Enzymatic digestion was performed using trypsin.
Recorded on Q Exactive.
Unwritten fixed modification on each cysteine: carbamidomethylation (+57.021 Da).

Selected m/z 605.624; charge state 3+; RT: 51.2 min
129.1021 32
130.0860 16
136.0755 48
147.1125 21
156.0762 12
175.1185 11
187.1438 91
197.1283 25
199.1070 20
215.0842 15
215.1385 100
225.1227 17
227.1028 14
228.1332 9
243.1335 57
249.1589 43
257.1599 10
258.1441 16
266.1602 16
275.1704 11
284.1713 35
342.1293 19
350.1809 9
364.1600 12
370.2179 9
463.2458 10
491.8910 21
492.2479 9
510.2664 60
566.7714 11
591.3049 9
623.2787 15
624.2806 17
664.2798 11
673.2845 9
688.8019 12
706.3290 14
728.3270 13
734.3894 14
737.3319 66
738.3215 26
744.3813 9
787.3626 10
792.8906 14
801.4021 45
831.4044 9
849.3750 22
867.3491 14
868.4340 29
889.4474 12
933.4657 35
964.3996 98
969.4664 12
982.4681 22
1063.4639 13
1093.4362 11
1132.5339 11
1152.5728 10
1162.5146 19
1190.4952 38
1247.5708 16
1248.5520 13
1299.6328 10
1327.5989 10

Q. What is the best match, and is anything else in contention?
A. {"ELVPEDYSTRDPEHK": "99%"}

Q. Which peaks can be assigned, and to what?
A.
  215.1385 a2
  737.3319 y12^2
  510.2664 y4
  243.1335 b2
  136.0755 Y immonium
  284.1713 y2
  129.1021 y1-18
  147.1125 y1
  491.8910 y12^3
  342.1293 internal PED
  624.2806 y10^2
  225.1227 b2-18
  130.0860 y1-17
  1247.5708 y10
  266.1602 y2-18
  728.3270 y12-18^2
  969.4664 y8
  364.1600 internal PEH
  688.8019 y11^2
  566.7714 y9^2
  1132.5339 y9